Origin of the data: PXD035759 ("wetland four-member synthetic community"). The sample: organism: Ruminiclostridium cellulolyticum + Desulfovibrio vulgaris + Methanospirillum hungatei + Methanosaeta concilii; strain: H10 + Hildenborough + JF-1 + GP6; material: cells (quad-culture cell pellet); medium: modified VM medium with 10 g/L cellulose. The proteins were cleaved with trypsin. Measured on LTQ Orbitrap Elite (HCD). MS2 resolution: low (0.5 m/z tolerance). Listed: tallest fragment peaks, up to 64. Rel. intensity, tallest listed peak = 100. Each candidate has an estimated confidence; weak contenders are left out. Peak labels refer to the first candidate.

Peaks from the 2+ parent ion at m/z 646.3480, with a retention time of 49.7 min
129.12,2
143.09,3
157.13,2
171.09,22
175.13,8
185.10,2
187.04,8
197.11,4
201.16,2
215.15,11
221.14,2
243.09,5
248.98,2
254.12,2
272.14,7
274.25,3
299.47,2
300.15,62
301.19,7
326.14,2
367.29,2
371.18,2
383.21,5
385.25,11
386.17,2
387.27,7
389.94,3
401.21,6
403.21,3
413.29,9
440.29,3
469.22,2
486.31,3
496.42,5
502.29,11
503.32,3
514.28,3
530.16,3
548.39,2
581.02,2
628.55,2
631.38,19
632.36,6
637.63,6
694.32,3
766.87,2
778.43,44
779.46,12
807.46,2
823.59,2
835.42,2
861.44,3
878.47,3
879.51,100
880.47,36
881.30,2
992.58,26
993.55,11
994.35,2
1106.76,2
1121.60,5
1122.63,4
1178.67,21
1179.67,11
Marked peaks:
143.09	a2
157.13	y1-H2O
171.09	b2
175.13	y1
272.14	a3
274.25	y2
300.15	b3
385.25	a4
387.27	y3
389.94	y6++
413.29	b4
440.29	y7++
486.31	a5
496.42	b5-H2O
502.29	y4
503.32	y4 isotope
514.28	b5
631.38	y5
632.36	y5 isotope
778.43	y6
779.46	y6 isotope
861.44	y7-H2O
879.51	y7
880.47	y7 isotope
992.58	y8
993.55	y8 isotope
1121.60	y9
1122.63	y9 isotope
1178.67	y10
1179.67	y10 isotope
Peptide call: LGEITFEDLVR (prob. 99%)
Chemical formula: C58H94N14O19
Monoisotopic mass: 1290.6820 Da
Matched intensity: 81%
Bonds covered: 10 of 10
Species: Ruminiclostridium cellulolyticum
Neutral mass: 1290.681 Da